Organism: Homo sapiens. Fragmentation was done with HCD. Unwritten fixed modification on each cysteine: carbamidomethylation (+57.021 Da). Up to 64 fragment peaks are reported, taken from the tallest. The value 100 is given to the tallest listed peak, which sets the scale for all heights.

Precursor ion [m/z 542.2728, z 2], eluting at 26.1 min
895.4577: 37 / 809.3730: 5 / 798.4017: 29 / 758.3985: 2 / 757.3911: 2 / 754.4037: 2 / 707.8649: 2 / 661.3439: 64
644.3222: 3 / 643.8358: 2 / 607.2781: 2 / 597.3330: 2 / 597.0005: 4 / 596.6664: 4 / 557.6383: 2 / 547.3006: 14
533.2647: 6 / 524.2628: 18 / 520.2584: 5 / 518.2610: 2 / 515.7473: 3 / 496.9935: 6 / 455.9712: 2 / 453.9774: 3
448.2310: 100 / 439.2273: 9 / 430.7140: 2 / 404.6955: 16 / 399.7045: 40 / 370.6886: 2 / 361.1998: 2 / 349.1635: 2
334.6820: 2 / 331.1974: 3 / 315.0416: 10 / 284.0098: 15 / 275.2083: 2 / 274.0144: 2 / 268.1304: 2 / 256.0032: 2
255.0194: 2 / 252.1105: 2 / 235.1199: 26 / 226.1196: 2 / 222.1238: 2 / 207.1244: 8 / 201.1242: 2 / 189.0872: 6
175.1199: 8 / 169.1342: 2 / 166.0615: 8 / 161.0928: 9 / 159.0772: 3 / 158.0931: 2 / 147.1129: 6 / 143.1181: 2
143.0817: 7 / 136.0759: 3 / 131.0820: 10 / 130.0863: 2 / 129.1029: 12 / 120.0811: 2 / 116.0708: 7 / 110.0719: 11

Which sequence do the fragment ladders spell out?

At charge 2+, a precursor m/z of 542.2728 gives a neutral mass of 1082.531 Da.

Start at 19.018 (water plus a proton) and follow the y series from the C-terminus:
y1 175.1199: +156.1021 = R
y2 361.1998: +186.0799 = W
y3 448.2310: +87.0312 = S
y4 547.3006: +99.0696 = V
y5 661.3439: +114.0433 = N
y6 798.4017: +137.0578 = H
y7 895.4577: +97.0560 = P
From the end of the y ladder to the whole peptide (MH+): 188.08 = a gap that fits G + M, or S + T (order open)

That gives {188.08}PHNVSWR; these steps do not settle the rest.

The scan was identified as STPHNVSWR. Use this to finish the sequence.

188.08: ST, 188.080 by calculation
Calculated mass 1082.526 Da; observed 1082.531 Da.

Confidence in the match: 99%
Fragment ions:
175.1199,y1 +R
361.1998,y2 +W
448.2310,y3 +S
547.3006,y4 +V
661.3439,y5 +N
798.4017,y6 +H
399.7045,y6++
895.4577,y7 +P
189.0872,b2 +ST
158.0931,y1-NH3
644.3222,y5-NH3
439.2273,y7-H2O++
268.1304,b3-H2O
161.0928,a2
533.2647,p-H2O++
207.1244,PH-CO internal
235.1199,PH internal
252.1105,HN internal
349.1635,PHN internal
110.0719,immonium H